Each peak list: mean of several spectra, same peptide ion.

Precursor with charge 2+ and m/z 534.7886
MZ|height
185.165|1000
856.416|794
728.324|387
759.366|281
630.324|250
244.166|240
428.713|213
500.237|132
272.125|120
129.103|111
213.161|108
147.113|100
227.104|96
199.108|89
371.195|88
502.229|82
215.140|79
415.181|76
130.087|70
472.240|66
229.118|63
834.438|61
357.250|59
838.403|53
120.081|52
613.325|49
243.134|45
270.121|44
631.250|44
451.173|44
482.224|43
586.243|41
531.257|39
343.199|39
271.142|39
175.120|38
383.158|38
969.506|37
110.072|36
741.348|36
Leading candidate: VLPEVFASGK + a sodium ion in place of a proton (+21.982 Da) (site open), 99%
Source protein: Putative outer membrane porin protein NmpC (nmpC, P21420)
Protein positions: 227-236
Organism: Escherichia coli
Fragment assignments:
ion	m/z
y5+	531.257
y6+ +V	630.324
y7+ +E	759.366
y8+ +P	856.416
y8++	428.713
y9+ +L	969.506
b2+ +VL	213.161
y8-H2O+	838.403
a2+	185.165
internal PE-CO	199.108
internal PE	227.104
internal EV	229.118
imm. F	120.081

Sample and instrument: The sample comes from Escherichia coli. Acquired with HCD fragmentation.